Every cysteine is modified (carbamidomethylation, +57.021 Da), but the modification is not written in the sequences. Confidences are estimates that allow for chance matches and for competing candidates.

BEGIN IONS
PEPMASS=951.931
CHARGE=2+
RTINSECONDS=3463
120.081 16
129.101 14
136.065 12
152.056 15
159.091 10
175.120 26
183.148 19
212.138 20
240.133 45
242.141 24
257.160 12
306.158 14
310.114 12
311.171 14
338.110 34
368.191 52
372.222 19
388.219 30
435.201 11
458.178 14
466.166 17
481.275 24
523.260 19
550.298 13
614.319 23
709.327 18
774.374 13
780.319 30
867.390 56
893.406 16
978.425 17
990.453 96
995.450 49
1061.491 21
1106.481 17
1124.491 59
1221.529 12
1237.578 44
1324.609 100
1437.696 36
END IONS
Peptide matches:
1. S(ph)GLQLSLEQGTGENSFR (99%)
Molecular formula: C76H124N23O32P
Intensity explained: 60%
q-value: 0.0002
Observed mass: 1901.847 Da
Order not fixed by the main ion series: S1-L3, G10-T11, G12-E13, N14-F16
Ion assignments:
| m/z | ion |
|---|---|
| 175.120 | y1 +R |
| 523.260 | y4 +NSF |
| 709.327 | y6 +GE |
| 867.390 | y8 +GT |
| 995.450 | y9 +Q |
| 1124.491 | y10 +E |
| 1237.578 | y11 +L |
| 1324.609 | y12 +S |
| 1437.696 | y13 +L |
| 338.110 | b3 +S(ph)GL |
| 466.166 | b4 +Q |
| 978.425 | y9-NH3 |
| 1106.481 | y10-H2O |
| 774.374 | y14-H2O²⁺ |
| 240.133 | b3-H3PO4 |
| 368.191 | b4-H3PO4 |
| 481.275 | b5-H3PO4 |
| 310.114 | a3 |
| 120.081 | Imm-F |

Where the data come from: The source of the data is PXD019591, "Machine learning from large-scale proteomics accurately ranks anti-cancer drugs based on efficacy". Sample from Homo sapiens. Recorded for this sample: material: cancer cell line. The proteins were cleaved with trypsin. Run on Q Exactive Plus.